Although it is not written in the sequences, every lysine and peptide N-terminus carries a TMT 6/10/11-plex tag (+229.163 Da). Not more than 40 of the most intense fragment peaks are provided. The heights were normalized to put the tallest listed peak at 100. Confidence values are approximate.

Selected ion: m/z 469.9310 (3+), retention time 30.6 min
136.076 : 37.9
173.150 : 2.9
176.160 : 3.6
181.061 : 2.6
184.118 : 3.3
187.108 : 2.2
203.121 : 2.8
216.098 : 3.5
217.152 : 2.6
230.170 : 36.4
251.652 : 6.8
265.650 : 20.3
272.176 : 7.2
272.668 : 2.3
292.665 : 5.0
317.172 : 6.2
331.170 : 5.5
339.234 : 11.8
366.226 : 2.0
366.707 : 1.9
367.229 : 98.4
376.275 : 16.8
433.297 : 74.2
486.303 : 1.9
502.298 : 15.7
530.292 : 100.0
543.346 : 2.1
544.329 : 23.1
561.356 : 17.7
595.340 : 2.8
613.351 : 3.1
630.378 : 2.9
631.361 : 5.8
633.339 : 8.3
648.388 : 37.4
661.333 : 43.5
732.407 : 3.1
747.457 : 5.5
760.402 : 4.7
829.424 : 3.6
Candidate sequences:
* HYMVSQGK (prob. 99%)
Formula: C57[13C]8H104N14[15N]2O16S; Theoretical neutral mass: 1406.7746 Da; Mass error: -2.4 ppm; Explained intensity: 92%; Cleavages seen: 7 of 7; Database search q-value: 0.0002; Protein: Very long-chain-fatty-acid--CoA ligase bubblegum (bgm, Q9V3S9); Protein's organism: Drosophila melanogaster; Observed mass: 1406.771 Da; Residues whose order the peaks leave open: none
Peak identities: 530.29 -> b2 | 367.23 -> b1 | 433.30 -> y2 | 661.33 -> b3 | 136.08 -> immonium Y | 648.39 -> y4 | 230.17 -> cleaved tag | 544.33 -> y3-NH3 | 265.65 -> b2++ | 561.36 -> y3 | 376.28 -> y1 | 502.30 -> a2 | 339.23 -> a1 | 633.34 -> a3 | 631.36 -> y4-NH3 | 747.46 -> y5 | 331.17 -> b3++ | 760.40 -> b4 | 829.42 -> b5-H2O | 216.10 -> int SQ | 184.12 -> b1++ | 732.41 -> a4 | 630.38 -> y4-H2O | 217.15 -> y2++ | 272.67 -> y3-NH3++ | 187.11 -> int VS | 543.35 -> y3-H2O

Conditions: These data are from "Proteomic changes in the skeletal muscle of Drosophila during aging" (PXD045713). Origin (species): Drosophila melanogaster. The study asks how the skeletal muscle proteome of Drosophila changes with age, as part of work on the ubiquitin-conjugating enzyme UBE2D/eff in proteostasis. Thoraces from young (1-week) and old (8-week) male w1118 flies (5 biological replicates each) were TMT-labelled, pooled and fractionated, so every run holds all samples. Sample details: run type: fraction series; strain: w1118; material: thorax (skeletal muscle), male; mixed conditions: age 1 week and 8 weeks; fraction: 1. Cleavage enzyme: trypsin. Acquisition: HCD on Orbitrap Fusion.